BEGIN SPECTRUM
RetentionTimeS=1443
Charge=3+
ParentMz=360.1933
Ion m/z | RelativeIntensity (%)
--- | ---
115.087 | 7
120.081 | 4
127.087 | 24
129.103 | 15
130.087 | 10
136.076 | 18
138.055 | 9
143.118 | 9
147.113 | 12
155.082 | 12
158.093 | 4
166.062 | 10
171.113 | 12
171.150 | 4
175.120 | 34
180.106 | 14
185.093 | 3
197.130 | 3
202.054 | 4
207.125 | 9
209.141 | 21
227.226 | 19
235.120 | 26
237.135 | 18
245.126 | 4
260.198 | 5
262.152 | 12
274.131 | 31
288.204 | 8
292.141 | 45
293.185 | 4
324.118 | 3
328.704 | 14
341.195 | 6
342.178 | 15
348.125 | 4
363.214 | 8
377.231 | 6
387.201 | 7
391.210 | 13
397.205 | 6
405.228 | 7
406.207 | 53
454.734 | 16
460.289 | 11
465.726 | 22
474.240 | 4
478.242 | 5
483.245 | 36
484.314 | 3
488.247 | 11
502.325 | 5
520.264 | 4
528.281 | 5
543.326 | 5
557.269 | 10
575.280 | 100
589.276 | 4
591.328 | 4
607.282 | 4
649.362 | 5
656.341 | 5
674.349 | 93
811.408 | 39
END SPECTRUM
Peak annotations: {"175.120": "y1", "262.152": "y2", "180.106": "y3(2+)", "488.247": "y4", "575.280": "y5", "674.349": "y6", "811.408": "y7", "406.207": "y7(2+)", "454.734": "y8(2+)", "483.245": "y9(2+)", "171.113": "b2", "405.228": "b4", "591.328": "b6", "158.093": "y1-17", "245.126": "y2-17", "341.195": "y3-18", "342.178": "y3-17", "557.269": "y5-18", "656.341": "y6-18", "397.205": "y7-18(2+)", "474.240": "y9-18(2+)", "143.118": "a2", "377.231": "a4", "127.087": "int(GP-28)", "155.082": "int(GP)", "185.093": "int(PS)", "207.125": "int(PH-28)", "209.141": "int(HV-28)", "235.120": "int(PH)", "237.135": "int(HV)", "292.141": "int(GPH)", "391.210": "int(GPHV)"}
Suggested sequence: IGPHVSEPSR - 0.99
Mods: none | Chemical formula: C46H75N15O15 | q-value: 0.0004 | Organism: Danio rerio | Precursor neutral mass: 1077.558 Da | Order not shown by the fragments: none

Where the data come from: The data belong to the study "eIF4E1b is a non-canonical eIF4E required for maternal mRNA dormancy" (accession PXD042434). Sample from Danio rerio. Digestion enzyme: trypsin. Fragmentation was carried out by HCD.